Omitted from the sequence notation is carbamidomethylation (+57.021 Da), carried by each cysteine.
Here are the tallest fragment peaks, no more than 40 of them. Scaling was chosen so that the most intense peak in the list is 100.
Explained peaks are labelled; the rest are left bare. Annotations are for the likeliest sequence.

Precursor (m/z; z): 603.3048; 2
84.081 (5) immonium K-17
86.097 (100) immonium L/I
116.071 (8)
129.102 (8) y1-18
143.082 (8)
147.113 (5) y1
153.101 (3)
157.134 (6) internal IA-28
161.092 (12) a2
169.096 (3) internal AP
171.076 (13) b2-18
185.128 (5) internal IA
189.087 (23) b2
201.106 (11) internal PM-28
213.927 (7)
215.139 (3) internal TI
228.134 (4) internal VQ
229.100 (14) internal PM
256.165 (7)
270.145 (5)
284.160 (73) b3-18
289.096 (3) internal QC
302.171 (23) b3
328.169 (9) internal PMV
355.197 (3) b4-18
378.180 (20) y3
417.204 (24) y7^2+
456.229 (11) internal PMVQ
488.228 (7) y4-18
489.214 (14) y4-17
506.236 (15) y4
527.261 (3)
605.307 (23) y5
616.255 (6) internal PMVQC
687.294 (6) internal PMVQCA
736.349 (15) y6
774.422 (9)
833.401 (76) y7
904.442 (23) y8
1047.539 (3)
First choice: STIAPMVQCAK
Estimated confidence: 99%
Mods: only the fixed ones
Formula: C50H88N14O16S2
Precursor mass error: +0.5 ppm
Intensity explained: 92%
Backbone bonds with an ion: 8 of 10
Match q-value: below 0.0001
From protein: Vinculin (DPMN_012852, A0A9D4N7T8)
Neutral mass: 1204.595 Da

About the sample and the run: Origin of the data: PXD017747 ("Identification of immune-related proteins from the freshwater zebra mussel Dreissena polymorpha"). Sample source (organism): Dreissena polymorpha. Digest: trypsin. Measurements were performed with Q Exactive HF as the instrument.